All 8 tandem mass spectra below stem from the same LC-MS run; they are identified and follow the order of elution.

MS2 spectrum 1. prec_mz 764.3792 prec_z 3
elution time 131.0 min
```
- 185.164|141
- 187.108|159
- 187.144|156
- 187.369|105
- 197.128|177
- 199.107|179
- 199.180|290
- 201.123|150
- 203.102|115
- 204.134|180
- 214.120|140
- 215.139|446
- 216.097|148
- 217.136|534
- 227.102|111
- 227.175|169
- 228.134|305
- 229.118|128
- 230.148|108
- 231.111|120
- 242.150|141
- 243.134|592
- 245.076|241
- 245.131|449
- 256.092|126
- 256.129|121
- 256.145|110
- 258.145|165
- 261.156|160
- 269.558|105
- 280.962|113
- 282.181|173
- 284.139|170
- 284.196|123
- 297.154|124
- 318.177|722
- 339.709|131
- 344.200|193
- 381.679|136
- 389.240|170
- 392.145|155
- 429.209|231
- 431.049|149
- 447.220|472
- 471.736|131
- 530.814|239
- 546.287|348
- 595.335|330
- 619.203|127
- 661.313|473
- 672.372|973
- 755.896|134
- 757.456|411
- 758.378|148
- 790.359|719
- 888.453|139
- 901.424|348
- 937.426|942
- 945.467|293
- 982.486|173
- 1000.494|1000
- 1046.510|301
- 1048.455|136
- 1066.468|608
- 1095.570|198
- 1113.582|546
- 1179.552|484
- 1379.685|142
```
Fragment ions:
389.240 y(3) +IEK
888.453 y(7)
945.467 y(8) +G
1046.510 y(9) +T
245.131 b(2) +ML
344.200 b(3) +V
672.372 b(6) +QSI
258.145 y(2)-H2O
217.136 a(2)
758.378 prec-H2O^3
Rank 1: MLVQSIGSNESVTGTDPWIEK
Reliability: high, 90%
Modified residues: none | Molecular formula: C99H159N25O35S | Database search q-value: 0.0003 | Source protein: Cyclopropane-fatty-acyl-phospholipid synthase (cfa1, Q4W549) | Neutral mass: 2290.116 Da | Order not fixed by the main ion series: M1-L2, Q4-I6, G7-V12, T15-W18, I19-K21
Likely co-fragmented peptide: IEEDKATGGVILEFEDVEGGGK [z=3] - y(2) 204.134, b(2) 243.134, y(3) 261.156, y(4) 318.177, y(5) 447.220, y(6) 546.287, y(7) 661.313, y(8) 790.359, b(9) 901.424, y(9) 937.426, b(10) 1000.494, y(10) 1066.468, b(11) 1113.582, y(11) 1179.552

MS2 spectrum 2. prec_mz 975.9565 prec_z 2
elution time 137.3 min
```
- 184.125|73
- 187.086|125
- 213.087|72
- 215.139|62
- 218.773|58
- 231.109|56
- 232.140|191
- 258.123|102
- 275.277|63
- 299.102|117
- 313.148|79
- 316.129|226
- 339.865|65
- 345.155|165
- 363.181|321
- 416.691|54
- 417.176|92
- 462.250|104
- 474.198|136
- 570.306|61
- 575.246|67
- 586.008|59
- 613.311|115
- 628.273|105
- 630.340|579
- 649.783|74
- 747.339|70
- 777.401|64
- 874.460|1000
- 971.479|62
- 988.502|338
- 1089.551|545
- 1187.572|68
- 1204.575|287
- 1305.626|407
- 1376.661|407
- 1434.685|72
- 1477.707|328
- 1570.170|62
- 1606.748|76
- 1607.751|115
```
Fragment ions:
232.140 y(2) +GR
363.181 y(3) +M
462.250 y(4) +V
630.340 y(6) +PA
777.401 y(7) +F
874.460 y(8) +P
988.502 y(9) +N
1089.551 y(10) +T
1204.575 y(11) +D
1305.626 y(12) +T
1376.661 y(13) +A
1477.707 y(14) +T
1606.748 y(15) +E
345.155 b(3) +SAW
474.198 b(4) +E
575.246 b(5) +T
613.311 y(6)-NH3
971.479 y(9)-NH3
628.273 b(6)-H2O
258.123 AW internal
313.148 TNP internal
316.129 WE internal
417.176 WET internal
1607.751 y(15) iso1
Rank 1: SAWETATDTNPFPAVMGR
Reliability: very high, 99%
Modified residues: none | Molecular formula: C85H127N23O28S | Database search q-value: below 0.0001 | Neutral mass: 1949.898 Da | Order not fixed by the main ion series: S1-W3, P13-A14, G17-R18

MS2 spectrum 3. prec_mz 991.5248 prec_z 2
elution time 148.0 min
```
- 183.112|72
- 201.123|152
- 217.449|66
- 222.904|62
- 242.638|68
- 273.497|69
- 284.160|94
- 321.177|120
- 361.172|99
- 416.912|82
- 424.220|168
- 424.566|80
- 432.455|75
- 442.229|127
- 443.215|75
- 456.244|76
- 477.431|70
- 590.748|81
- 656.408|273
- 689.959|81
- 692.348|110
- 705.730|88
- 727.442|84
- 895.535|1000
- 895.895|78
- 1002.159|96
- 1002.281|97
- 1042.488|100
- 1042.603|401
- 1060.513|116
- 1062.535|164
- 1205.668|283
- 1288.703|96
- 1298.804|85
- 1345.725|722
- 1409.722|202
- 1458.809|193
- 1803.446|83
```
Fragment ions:
656.408 y(6)
727.442 y(7) +A
895.535 y(9) +PA
1042.603 y(10) +F
1205.668 y(11) +Y
1409.722 y(13) +GM[Oxidation]
201.123 b(2) +VT
1288.703 y(12)-CH4SO
1345.725 y(13)-CH4SO
1458.809 y(14)-CH4SO
183.112 b(2)-H2O
284.160 b(3)-H2O
442.229 b(5)-H2O
361.172 TTSA internal
Rank 1: VTTSAIGM[Oxidation]YFPAAPTVALR
Reliability: high, 90%
Modified residues: oxidation on M8 | Molecular formula: C90H144N22O26S | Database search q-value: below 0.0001 | Source protein: Phosphatidylglycerol--prolipoprotein diacylglyceryl transferase (lgt, Q8KDG0) | Neutral mass: 1981.035 Da | Order not fixed by the main ion series: V1-T2, T3-I6, G7-M8, P11-A12, P14-R19

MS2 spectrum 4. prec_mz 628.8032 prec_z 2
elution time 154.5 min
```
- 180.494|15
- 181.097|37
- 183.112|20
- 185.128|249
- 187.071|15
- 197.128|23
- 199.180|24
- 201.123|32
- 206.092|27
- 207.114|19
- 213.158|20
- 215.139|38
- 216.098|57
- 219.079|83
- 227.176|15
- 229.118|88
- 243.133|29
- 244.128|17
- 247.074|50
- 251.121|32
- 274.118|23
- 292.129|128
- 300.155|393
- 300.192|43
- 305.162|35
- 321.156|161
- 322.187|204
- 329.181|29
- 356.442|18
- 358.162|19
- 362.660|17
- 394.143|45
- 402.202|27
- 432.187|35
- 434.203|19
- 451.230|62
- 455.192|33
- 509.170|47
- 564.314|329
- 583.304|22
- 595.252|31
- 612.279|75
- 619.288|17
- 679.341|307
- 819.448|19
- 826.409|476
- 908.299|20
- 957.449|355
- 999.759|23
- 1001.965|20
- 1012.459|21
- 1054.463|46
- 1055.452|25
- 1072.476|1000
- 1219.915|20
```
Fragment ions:
322.187 y(2) +FR
451.230 y(3) +E
564.314 y(4) +I
679.341 y(5) +D
826.409 y(6) +F
957.449 y(7) +M
1072.476 y(8) +D
185.128 b(2) +AI
300.155 b(3) +D
305.162 y(2)-NH3
434.203 y(3)-NH3
1054.463 y(8)-H2O
1055.452 y(8)-NH3
201.123 ID-CO internal
215.139 IE-CO internal
219.079 DM-CO internal
229.118 ID internal
243.133 IE internal
247.074 DM internal
358.162 DIE internal
394.143 DMF internal
509.170 DMFD internal
Rank 1: AIDMFDIEFR
Reliability: very high, 99%
Modified residues: none | Molecular formula: C57H85N13O17S | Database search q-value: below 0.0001 | Source protein: HTH OST-type domain-containing protein (CT0467, Q8KF64) | Neutral mass: 1255.592 Da | Order not fixed by the main ion series: A1-I2, F9-R10

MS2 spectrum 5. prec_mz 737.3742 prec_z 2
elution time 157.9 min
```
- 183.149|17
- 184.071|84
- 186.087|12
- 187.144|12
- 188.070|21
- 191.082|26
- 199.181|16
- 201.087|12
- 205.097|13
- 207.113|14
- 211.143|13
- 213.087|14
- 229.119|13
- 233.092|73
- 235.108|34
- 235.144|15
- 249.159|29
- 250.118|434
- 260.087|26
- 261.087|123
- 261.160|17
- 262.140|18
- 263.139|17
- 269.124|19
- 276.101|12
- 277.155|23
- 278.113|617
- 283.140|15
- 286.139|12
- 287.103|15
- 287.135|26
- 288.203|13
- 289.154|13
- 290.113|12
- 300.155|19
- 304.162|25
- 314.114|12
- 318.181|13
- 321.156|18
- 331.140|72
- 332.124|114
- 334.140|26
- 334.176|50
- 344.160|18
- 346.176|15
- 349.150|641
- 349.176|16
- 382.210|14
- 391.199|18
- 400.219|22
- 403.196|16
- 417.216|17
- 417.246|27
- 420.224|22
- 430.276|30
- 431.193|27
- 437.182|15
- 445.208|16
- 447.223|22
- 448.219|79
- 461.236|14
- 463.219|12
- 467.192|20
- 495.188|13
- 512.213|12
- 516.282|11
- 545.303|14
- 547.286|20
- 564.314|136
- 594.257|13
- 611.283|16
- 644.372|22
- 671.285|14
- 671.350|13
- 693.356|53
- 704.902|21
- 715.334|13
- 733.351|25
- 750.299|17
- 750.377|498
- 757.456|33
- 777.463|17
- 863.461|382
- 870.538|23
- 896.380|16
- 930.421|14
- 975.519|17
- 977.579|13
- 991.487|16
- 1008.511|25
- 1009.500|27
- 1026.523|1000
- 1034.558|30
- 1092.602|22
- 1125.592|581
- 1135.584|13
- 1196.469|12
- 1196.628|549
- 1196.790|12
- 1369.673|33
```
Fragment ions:
304.162 y(2) +ER
417.246 y(3) +L
564.314 y(4) +F
693.356 y(5) +E
750.377 y(6) +G
863.461 y(7) +L
1026.523 y(8) +Y
1125.592 y(9) +V
1196.628 y(10) +A
278.113 b(2) +NY
349.150 b(3) +A
448.219 b(4) +V
611.283 b(5) +Y
287.135 y(2)-NH3
400.219 y(3)-NH3
547.286 y(4)-NH3
733.351 y(6)-NH3
1008.511 y(8)-H2O
1009.500 y(8)-NH3
671.350 y(11)-H2O^2
261.087 b(2)-NH3
331.140 b(3)-H2O
332.124 b(3)-NH3
431.193 b(4)-NH3
594.257 b(5)-NH3
250.118 a(2)
321.156 a(3)
420.224 a(4)
207.113 YA-CO internal
235.108 YA internal
235.144 VY-CO internal
249.159 YL-CO internal
261.160 FL internal
263.139 VY internal
277.155 YL internal
300.155 LGE internal
334.140 GEF internal
334.176 YAV internal
447.223 LGEF internal
463.219 YLGE internal
Rank 1: NYAVYLGEFLER
Reliability: very high, 99%
Modified residues: none | Molecular formula: C69H100N16O20 | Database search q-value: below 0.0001 | Source protein: Methionine--tRNA ligase (metG, P59077) | Neutral mass: 1472.734 Da | Order not fixed by the main ion series: N1-Y2, E11-R12

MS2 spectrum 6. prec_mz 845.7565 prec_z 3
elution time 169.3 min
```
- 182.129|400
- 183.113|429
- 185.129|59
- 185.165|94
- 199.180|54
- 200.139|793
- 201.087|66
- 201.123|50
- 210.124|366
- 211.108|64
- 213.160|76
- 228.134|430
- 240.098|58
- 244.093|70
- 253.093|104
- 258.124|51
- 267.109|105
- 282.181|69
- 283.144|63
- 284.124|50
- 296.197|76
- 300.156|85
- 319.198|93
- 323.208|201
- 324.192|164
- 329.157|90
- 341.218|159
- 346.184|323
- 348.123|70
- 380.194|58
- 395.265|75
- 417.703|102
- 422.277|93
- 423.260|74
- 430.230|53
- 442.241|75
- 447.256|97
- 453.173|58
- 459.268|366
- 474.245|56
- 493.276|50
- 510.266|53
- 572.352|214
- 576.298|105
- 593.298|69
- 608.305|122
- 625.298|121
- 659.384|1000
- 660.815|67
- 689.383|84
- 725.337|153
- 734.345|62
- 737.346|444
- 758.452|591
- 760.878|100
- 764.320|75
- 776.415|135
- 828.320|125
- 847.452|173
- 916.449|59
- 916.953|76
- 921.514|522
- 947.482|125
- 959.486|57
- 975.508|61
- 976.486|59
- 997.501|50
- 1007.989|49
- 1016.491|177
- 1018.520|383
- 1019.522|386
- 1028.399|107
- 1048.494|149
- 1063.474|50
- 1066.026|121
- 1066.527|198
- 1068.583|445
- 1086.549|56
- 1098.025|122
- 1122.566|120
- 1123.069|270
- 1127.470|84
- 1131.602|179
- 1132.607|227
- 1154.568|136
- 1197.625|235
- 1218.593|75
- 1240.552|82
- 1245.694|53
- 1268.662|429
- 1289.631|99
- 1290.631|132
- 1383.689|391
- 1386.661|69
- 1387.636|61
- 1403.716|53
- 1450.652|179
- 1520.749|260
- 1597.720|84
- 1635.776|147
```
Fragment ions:
346.184 y(3) +GNR
459.268 y(4) +I
572.352 y(5) +I
659.384 y(6) +S
758.452 y(7) +V
921.514 y(8) +Y
1068.583 y(9) +F
1197.625 y(10) +E
1268.662 y(11) +A
1383.689 y(12) +D
1520.749 y(13) +H
760.878 y(13)^2
1635.776 y(14) +D
1048.494 y(18)^2
1098.025 y(19)^2 +V
1154.568 y(20)^2 +I
228.134 b(2) +QV
341.218 b(3) +I
734.345 b(13)^2
329.157 y(3)-NH3
442.241 y(4)-NH3
1016.491 y(18)-CH4SO^2
1066.026 y(19)-CH4SO^2
1122.566 y(20)-CH4SO^2
210.124 b(2)-H2O
211.108 b(2)-NH3
323.208 b(3)-H2O
324.192 b(3)-NH3
422.277 b(4)-H2O
423.260 b(4)-NH3
997.501 b(9)-H2O
625.298 b(11)-H2O^2
660.815 b(12)-H2O^2
1450.652 b(13)-NH3
725.337 b(13)-H2O^2
1597.720 b(14)-NH3
200.139 a(2)
183.113 SI-H2O internal
185.165 VI-CO internal
201.087 AE internal
201.123 SI internal
213.160 VI internal
253.093 DH internal
300.156 VAE internal
348.123 AEM[Oxidation] internal
453.173 HDAE internal
1066.527 y(19)-CH4SO^2 iso1
1123.069 y(20)-CH4SO^2 iso1
Rank 1: QVIVAEM[Oxidation]LDHDAEFYVSIIGNR
Reliability: very high, 99%
Modified residues: oxidation on M7 | Molecular formula: C112H175N29O36S | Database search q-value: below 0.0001 | Source protein: Citrate lyase, subunit1 (CT1089, Q8KDG1) | Neutral mass: 2534.248 Da | Order not fixed by the main ion series: Q1-V2, A5-L8, G20-R22

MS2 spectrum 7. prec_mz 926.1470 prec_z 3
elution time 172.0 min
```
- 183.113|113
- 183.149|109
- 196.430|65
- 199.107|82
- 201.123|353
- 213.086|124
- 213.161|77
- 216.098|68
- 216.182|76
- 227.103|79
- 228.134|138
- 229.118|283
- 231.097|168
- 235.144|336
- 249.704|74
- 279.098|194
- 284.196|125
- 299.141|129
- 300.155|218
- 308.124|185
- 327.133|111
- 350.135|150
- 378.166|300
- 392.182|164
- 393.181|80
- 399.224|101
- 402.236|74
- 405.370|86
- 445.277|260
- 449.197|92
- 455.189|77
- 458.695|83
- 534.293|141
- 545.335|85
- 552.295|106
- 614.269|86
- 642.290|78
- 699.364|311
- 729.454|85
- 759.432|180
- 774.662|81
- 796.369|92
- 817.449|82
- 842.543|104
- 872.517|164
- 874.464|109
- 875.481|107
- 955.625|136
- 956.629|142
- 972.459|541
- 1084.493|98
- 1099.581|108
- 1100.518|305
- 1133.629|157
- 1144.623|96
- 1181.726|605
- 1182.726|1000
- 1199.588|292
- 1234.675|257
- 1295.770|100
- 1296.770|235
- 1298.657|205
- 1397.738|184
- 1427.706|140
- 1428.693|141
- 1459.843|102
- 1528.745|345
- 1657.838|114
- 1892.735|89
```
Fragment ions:
552.295 y(4)
699.364 y(5) +F
972.459 y(8) +GTD
1100.518 y(9) +Q
1199.588 y(10) +V
1298.657 y(11) +V
1427.706 y(12) +E
1528.745 y(13) +T
378.166 b(3) +VYD
235.144 a(2)
284.196 ALV internal
300.155 DAL internal
350.135 YDA internal
399.224 DALV internal
Rank 1: VYDALVASSTLKTEVVQGTDFMVFR
Reliability: high, 90%
Modified residues: none | Molecular formula: C125H198N30O39S | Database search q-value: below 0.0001 | Source protein: 3-isopropylmalate dehydrogenase (leuB, P59028) | Neutral mass: 2775.419 Da | Order not fixed by the main ion series: V1-D3, A4-K12, G18-D20, M22-R25
Likely co-fragmented peptide: LDYYNPELLQSIIIR [z=2] - b(2) 229.118, b(3) 392.182, y(7) 842.543, y(8) 955.625, y(10) 1181.726, y(11) 1295.770

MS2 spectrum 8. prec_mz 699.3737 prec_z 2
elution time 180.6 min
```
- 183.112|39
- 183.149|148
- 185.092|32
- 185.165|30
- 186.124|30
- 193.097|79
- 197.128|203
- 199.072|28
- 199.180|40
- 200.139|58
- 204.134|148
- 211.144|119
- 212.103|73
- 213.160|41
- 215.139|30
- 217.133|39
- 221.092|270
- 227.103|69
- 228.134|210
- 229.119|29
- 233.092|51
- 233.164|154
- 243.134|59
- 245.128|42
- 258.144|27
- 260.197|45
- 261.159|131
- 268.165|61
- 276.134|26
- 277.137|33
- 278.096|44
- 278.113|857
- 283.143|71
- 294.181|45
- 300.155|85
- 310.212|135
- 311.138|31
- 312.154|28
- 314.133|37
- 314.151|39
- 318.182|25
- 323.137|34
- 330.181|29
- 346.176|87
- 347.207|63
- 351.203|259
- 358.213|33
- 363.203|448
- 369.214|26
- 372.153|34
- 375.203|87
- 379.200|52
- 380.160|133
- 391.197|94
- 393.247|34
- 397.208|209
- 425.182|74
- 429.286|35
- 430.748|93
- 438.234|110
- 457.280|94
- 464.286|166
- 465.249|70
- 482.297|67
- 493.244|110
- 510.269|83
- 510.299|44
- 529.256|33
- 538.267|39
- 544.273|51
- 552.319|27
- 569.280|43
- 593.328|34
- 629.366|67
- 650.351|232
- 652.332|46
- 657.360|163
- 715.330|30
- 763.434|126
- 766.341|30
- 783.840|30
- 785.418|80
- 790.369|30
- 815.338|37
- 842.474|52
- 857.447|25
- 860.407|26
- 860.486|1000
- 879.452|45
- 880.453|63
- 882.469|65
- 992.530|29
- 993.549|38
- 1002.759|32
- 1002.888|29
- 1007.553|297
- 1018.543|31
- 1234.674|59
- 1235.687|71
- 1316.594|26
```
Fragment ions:
204.134 y(2) +GK
351.203 y(3) +F
464.286 y(4) +L
593.328 y(5) +E
650.351 y(6) +G
763.434 y(7) +L
860.486 y(8) +P
430.748 y(8)^2
1007.553 y(9) +F
1234.674 y(12) +GGL
221.092 b(2) +YG
278.113 b(3) +G
391.197 b(4) +L
538.267 b(5) +F
186.124 y(2)-H2O
842.474 y(8)-H2O
193.097 a(2)
363.203 a(4)
510.269 a(5)
183.149 PL-CO internal
211.144 PL internal
215.139 EL-CO internal
217.133 FP-CO internal
228.134 GGL internal
233.164 LF-CO internal
243.134 EL internal
245.128 FP internal
261.159 LF internal
268.165 PLG internal
300.155 LGE internal
318.182 GLF internal
358.213 LFP internal
375.203 GGLF internal
397.208 PLGE internal
657.360 PLGELF internal
1235.687 y(12) iso1
Rank 1: YGGLFPLGELFGK
Reliability: very high, 99%
Modified residues: none | Molecular formula: C69H100N14O17 | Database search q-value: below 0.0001 | Source protein: Competence protein (comF, Q8KAZ2) | Neutral mass: 1396.733 Da | Order not fixed by the main ion series: G12-K13

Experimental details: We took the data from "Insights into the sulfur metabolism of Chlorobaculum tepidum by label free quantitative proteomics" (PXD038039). The specimen is from Chlorobaculum tepidum TLS. Recorded for this sample: material: whole cell lysate; time: 20 hours post incubation. Digestion protease: trypsin. How were the ions fragmented? By HCD.